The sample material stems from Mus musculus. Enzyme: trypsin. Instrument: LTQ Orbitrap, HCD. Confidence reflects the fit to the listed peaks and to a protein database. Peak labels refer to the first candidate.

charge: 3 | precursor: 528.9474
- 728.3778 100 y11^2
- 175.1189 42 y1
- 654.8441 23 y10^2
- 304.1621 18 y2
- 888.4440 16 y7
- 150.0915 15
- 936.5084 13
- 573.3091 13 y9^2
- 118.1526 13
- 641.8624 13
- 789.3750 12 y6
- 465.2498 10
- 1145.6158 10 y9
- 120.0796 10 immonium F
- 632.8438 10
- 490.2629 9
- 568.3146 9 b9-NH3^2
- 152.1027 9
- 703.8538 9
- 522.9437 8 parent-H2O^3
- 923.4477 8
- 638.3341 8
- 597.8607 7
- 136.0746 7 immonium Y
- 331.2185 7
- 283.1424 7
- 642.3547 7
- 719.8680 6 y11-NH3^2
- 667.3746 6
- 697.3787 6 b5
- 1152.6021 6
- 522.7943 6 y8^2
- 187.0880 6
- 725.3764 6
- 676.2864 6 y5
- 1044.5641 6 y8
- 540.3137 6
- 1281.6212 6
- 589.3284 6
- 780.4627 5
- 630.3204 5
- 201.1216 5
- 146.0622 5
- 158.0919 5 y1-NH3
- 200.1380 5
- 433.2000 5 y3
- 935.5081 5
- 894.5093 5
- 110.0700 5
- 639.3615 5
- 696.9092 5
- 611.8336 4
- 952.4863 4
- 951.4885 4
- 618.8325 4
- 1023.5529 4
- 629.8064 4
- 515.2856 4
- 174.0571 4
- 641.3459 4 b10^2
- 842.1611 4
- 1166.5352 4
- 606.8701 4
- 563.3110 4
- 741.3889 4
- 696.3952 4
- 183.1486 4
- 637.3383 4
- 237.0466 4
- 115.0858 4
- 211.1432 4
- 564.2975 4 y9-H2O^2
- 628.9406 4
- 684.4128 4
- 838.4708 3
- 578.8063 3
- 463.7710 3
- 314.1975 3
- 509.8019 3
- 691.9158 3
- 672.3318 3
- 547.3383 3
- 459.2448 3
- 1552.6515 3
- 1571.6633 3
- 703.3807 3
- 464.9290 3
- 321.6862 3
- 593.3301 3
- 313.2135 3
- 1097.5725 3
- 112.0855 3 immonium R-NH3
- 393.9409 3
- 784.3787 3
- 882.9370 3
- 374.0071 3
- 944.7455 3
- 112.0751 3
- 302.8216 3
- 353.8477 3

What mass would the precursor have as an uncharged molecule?
1583.820 Da; that is (m/z − 1.00728) times 3.

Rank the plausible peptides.
[Dimethyl]-TFYTK[Dimethyl]VLNEEER
Match probability: 90%

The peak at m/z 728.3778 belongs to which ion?
At m/z 728.3778 the ion is y11^2, which denotes the last 11 residues (FYTKVLNEEER), charge 2+.

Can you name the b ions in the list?
b5 and b10.

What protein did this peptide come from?
Catalase (Cat, P24270), residues 445 to 456.

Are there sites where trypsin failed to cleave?
None.